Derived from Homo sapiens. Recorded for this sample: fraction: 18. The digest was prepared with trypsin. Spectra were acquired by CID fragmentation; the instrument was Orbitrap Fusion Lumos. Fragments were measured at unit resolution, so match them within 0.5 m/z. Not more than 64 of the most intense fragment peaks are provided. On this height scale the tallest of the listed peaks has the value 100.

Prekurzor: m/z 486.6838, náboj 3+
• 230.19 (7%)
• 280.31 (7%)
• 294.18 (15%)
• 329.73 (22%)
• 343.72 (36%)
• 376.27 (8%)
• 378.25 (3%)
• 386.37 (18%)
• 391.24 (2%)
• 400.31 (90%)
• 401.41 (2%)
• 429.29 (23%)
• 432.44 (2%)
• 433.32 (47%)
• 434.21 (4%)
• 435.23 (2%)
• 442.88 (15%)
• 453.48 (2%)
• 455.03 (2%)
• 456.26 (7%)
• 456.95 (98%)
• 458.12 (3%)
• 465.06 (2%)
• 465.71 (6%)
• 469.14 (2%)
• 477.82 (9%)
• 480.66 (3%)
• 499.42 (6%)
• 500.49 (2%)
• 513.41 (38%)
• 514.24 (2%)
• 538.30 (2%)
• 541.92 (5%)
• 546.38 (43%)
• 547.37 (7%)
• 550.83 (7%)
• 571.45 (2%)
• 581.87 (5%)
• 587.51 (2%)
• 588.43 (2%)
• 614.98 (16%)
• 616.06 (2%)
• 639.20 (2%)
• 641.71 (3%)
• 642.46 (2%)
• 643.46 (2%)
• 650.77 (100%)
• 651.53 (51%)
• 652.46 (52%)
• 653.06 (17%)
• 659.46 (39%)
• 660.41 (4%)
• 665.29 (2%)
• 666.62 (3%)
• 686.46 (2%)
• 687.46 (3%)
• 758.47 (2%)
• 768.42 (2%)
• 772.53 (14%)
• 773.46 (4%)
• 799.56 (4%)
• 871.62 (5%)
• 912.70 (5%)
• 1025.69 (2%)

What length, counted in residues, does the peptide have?
A total of 7 residues.

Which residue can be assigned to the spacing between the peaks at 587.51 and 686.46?
The gap equals 98.95 and corresponds to valine (V), which has a residue mass of 99.07.

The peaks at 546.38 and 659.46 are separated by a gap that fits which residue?
Measured gap 113.08 versus residue mass 113.08: a match to leucine or isoleucine (L/I).

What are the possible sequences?
1. (tmt)-K(tmt)VLLIGK(tmt) (prob. 99%)

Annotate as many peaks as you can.
456.95 (b4(2+)), 400.31 (b3(2+)), 433.32 (y2), 546.38 (y3), 659.46 (y4), 513.41 (b5(2+)), 343.72 (b2(2+)), 294.18 (b1(2+)), 772.53 (y5), 376.27 (y1), 547.37 (y3 isotope), 541.92 (b6(2+)), 871.62 (y6), 912.70 (b4), 660.41 (y4 isotope), 773.46 (y5 isotope), 799.56 (b3), 434.21 (y2 isotope), 587.51 (b1), 686.46 (b2)

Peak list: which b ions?
b1, b2, b3, b4, b5 and b6.